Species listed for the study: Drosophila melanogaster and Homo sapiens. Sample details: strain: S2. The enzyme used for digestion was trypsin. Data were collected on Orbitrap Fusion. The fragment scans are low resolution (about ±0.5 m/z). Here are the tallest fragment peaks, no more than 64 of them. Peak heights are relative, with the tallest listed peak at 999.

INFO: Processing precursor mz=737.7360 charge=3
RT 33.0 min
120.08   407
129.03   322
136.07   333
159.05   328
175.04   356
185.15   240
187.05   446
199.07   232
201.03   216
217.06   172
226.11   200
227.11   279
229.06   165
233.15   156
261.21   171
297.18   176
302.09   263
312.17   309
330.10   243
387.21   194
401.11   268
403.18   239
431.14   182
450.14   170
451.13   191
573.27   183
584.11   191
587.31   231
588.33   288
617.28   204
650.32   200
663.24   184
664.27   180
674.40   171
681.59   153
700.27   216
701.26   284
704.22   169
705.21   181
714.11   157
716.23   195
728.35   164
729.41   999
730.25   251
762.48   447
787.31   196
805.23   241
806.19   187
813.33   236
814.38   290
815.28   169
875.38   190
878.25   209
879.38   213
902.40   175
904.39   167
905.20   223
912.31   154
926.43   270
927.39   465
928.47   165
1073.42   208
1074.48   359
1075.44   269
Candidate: ILFVDQPVPQAVVTSWGAQR
Assignment confidence: 0.99
PTMs: none
Elemental formula: C102H159N27O28
Theoretical neutral mass: 2210.1848 Da
Mass error: +0.6 ppm
Cleavages seen: 11 of 19
Marked peaks: {"immonium F": 120.08, "immonium W": 159.05, "y1": 175.04, "a2": 199.07, "b2": 227.11, "y7 2+": 403.18, "y4": 431.14, "b5": 588.33, "y5": 617.28, "y12 2+": 650.32, "y13 2+": 700.27, "y6": 704.22, "y7-H2O": 787.31, "y7": 805.23, "b7": 813.33, "y8": 904.39, "y10": 1074.48, "y10 13C": 1075.44}